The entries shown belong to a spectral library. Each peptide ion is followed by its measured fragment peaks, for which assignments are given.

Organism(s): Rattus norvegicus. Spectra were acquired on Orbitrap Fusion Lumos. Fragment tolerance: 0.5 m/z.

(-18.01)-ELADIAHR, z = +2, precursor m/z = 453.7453
120.23,8;
129.09,26;
130.14,16;
136.12,24;
141.05,23;
147.13,15;
155.03,7;
156.19,9;
157.15,15;
158.09,14;
159.05,15;
169.11,12;
175.13,71 [y1];
181.14,8;
183.09,13;
185.15,10;
187.10,21;
192.13,11;
197.16,73 [a2];
198.12,12;
201.17,36;
209.14,19;
215.18,18;
217.15,9;
225.11,19 [b2];
226.05,10;
229.16,9;
248.91,24;
251.12,7;
252.23,7;
254.17,8;
258.13,10;
267.24,7;
268.12,12 [a3];
277.20,13;
288.15,7;
294.13,10 [y2-H2O];
295.15,16 [y2-NH3];
296.10,21 [b3];
300.20,8;
306.23,12 [y5^2+];
310.15,11;
312.18,40 [y2];
322.12,11;
338.14,7;
340.21,7;
341.36,13;
342.27,7;
347.25,13;
365.16,20 [y3-H2O];
366.13,12;
383.20,100 [y3];
384.20,17 [y3 M+1];
389.26,7 [y7-H2O^2+];
411.18,22 [b4];
412.31,8 [b4 M+1];
436.12,11;
437.21,7;
496.29,68 [y4];
497.31,14 [y4 M+1];
506.29,15 [b5-H2O];
611.30,43 [y5];
612.27,15 [y5 M+1];
682.36,21 [y6]
Match confidence: 0.99

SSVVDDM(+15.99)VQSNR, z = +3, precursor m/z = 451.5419
129.09,33;
130.01,16;
136.04,16;
143.12,12;
147.06,31 [a2];
157.01,9 [b2-H2O or y1-H2O];
158.03,15 [y1-NH3 or b2-NH3];
159.02,9;
171.10,17;
173.07,11;
175.08,100 [y1 or b2];
176.05,10;
183.07,13;
186.12,9;
187.14,98 [b4^2+];
199.17,13;
215.11,17;
223.11,10;
228.17,14;
243.97,14;
249.16,29;
251.16,9;
256.04,13;
271.08,14;
272.13,11;
274.12,12 [b3];
277.20,15;
286.81,10;
288.11,9;
289.20,9;
296.18,11;
301.13,10;
304.15,12;
330.22,9;
338.15,9;
367.13,9;
374.31,9;
376.12,27;
377.26,11;
391.14,11;
395.99,9;
398.30,11;
401.14,14;
415.29,10;
416.17,19;
417.21,10;
418.37,9;
429.08,9;
433.16,9 [y7^2+];
434.20,20;
441.71,11;
458.98,9;
461.21,21;
486.19,12 [y4-H2O];
487.09,19;
504.24,35 [y4];
505.18,9 [y4 M+1];
572.18,11;
589.25,12;
603.29,20 [y5 or b6];
688.35,32;
689.29,16;
801.40,10;
916.33,12
Match confidence: 0.99

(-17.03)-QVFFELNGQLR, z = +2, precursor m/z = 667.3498
120.21,52 [immonium F];
120.98,18;
136.10,20;
147.15,14;
149.00,17;
175.06,25 [y1];
219.14,13;
221.04,18;
225.01,21;
226.08,17;
243.19,20;
249.08,21;
267.06,27;
268.02,14;
277.10,34;
285.01,18;
288.21,29 [y2];
295.03,29;
300.14,15;
327.90,13;
337.57,13;
340.94,74;
341.90,23;
344.02,16;
358.17,40 [b3];
358.90,53;
380.24,14;
396.08,22;
397.40,23;
399.37,17;
413.24,23;
416.10,21 [y3];
423.07,19;
424.05,20;
432.98,20;
441.87,17;
455.83,14;
456.93,20;
468.21,13;
473.37,32 [y4];
474.36,14 [y4 M+1];
477.01,15;
505.15,24 [b4];
507.14,17;
508.69,14;
510.66,16;
528.53,13;
544.66,16;
553.60,20;
569.92,26;
587.16,100 [y5];
588.19,21 [y5 M+1];
595.06,14;
608.33,14;
683.35,13 [y6-NH3];
700.32,98 [y6];
701.31,27 [y6 M+1];
782.02,13;
803.09,14;
811.33,41;
812.45,26;
829.33,74 [y7];
830.31,43 [y7 M+1];
976.47,41 [y8]
Match confidence: 0.99